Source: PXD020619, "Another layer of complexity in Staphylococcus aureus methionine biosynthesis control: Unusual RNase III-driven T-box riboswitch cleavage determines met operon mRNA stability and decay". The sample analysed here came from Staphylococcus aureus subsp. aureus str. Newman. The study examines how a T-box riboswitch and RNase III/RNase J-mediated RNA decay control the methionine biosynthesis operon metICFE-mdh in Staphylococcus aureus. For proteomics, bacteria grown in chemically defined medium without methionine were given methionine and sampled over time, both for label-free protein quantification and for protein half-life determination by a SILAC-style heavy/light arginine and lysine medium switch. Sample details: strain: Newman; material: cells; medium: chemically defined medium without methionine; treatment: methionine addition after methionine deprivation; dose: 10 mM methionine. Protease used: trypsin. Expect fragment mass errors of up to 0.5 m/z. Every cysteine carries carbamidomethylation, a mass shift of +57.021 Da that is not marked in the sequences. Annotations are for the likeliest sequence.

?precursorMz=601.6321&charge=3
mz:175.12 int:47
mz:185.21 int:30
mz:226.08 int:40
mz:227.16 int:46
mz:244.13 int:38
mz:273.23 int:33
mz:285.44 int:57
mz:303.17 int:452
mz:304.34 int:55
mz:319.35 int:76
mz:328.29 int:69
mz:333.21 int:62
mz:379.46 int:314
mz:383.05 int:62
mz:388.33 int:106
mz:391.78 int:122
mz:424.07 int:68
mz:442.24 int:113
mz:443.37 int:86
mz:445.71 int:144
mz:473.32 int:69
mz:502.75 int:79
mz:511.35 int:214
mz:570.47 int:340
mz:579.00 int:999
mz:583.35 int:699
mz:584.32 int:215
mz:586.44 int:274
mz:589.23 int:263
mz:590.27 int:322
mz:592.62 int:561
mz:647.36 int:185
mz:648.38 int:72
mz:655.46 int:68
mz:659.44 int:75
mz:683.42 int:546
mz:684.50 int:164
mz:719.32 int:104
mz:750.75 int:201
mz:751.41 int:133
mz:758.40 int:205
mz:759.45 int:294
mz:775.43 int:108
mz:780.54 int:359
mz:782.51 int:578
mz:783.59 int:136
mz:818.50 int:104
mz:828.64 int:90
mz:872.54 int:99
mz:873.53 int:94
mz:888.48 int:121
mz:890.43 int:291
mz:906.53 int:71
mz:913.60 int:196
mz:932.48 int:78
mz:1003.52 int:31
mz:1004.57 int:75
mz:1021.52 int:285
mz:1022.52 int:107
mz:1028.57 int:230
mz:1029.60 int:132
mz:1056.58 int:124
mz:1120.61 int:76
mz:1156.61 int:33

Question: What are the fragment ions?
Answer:
- y1, 175.12
- y2, 303.17
- y5, 647.36
- y6, 775.43
- y6²⁺, 388.33
- y7, 890.43
- y8, 1021.52
- y8²⁺, 511.35
- y9, 1120.61
- y13²⁺, 780.54
- b2, 244.13
- b6, 683.42
- b7, 782.51
- b7²⁺, 391.78
- b8, 913.60
- b9, 1028.57
- b10, 1156.61
- b10²⁺, 579.00
- b13²⁺, 750.75
- y6-NH3, 758.40
- y8-H2O, 1003.52
- b2-NH3, 227.16
- a6, 655.46
- y7²⁺ or y11³⁺, 445.71
- y5+i, 648.38
- b6+i, 684.50
- b7+i, 783.59
- y8+i, 1022.52
- b9+i, 1029.60

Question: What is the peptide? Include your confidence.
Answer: SRPQTIVMDQNDDKR (prob. 99%)

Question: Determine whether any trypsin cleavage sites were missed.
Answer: 1 missed: after K14.

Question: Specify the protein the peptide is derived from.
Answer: NERD domain-containing protein (NWMN_1679, A0A0H3K8W5), residues 192 to 206.